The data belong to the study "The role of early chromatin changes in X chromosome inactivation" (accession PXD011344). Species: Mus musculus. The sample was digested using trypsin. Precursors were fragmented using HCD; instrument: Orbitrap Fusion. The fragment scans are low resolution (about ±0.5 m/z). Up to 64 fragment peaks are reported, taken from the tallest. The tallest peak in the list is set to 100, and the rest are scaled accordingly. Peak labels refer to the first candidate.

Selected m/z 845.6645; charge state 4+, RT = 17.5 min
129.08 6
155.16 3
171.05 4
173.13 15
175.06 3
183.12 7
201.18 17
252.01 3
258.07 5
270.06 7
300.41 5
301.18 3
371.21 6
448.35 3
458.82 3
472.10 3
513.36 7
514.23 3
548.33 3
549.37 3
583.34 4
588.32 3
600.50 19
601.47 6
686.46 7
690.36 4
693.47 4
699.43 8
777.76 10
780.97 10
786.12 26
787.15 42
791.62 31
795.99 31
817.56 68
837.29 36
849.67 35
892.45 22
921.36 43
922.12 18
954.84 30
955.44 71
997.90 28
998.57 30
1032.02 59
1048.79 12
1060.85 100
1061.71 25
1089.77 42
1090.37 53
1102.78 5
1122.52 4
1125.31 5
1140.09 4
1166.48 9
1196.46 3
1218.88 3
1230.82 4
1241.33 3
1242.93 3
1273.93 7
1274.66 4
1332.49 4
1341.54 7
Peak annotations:
129.08: y1-H2O
173.13: a2
183.12: b2-H2O
201.18: b2
371.21: b4-H2O
513.36: y4
583.34: y5-NH3
600.50: y5
601.47: y5 isotope
699.43: y6
777.76: y21+++
849.67: y23+++
892.45: y24+++
921.36: b9 or y25+++
954.84: y26+++
997.90: y27+++
1060.85: y29+++
1090.37: b19++
1102.78: y11
1122.52: y20++
1166.48: y21++
1218.88: b22++
1273.93: y23++
Proposed peptide: LSSTETSQSQSSHEEFRQEVTGSSAVSPIRK - very strong
Theoretical neutral mass: 3378.6288 Da | Intensity explained: 42% | Protein match: Connector enhancer of kinase suppressor of ras 2 (Cnksr2, Q80YA9) | Protein's organism: Mus musculus | Precursor neutral mass: 3378.629 Da